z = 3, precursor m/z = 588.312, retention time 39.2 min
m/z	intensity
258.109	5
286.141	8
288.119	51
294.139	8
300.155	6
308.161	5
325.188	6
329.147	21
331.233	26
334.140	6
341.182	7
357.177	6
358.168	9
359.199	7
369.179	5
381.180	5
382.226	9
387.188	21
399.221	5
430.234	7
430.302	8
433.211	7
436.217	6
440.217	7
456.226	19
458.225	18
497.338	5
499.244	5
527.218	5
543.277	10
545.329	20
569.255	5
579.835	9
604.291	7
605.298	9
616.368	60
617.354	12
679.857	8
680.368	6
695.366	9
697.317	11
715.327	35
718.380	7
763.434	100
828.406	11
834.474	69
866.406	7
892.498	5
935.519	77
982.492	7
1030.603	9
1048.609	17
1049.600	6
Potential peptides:
1. TDAVAEQLTAFADVIAK (prob. 99%)
Modifications: none | Matched intensity: 79% | Bonds covered: 11 of 16 | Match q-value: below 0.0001 | Protein: ATP synthase subunit delta (atpH, Q1CWT4) | Position in protein: 24-40 | Taxon: Myxococcus xanthus | Order not shown by the fragments: T1-A3, E6-Q7, I15-K17
Peak identities: int(EQ) 258.109, int(DAV) 286.141, b3 288.119, int(VAE) 300.155, int(AEQ) 329.147, y3 331.233, int(FAD) 334.140, int(DAVA) 357.177, b4-H2O 369.179, y7++ 382.226, b4 387.188, int(ADVI) 399.221, y4 430.302, int(FADV) 433.211, b5-H2O 440.217, b5 458.225, y5 545.329, b6-H2O 569.255, y11-H2O++ 579.835, y6 616.368, y13-NH3++ 680.368, b7-H2O 697.317, b7 715.327, y7 763.434, b8 828.406, y8 834.474, y9 935.519, b10-H2O 982.492, y10-H2O 1030.603, y10 1048.609

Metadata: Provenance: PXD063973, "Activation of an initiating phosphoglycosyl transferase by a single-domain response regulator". Sample organism: Myxococcus xanthus DK 1622. Recorded for this sample: strain: DK1622 background; material: cells. The digesting enzyme was trypsin. The spectra come from Orbitrap Exploris 480, and fragmentation was by HCD.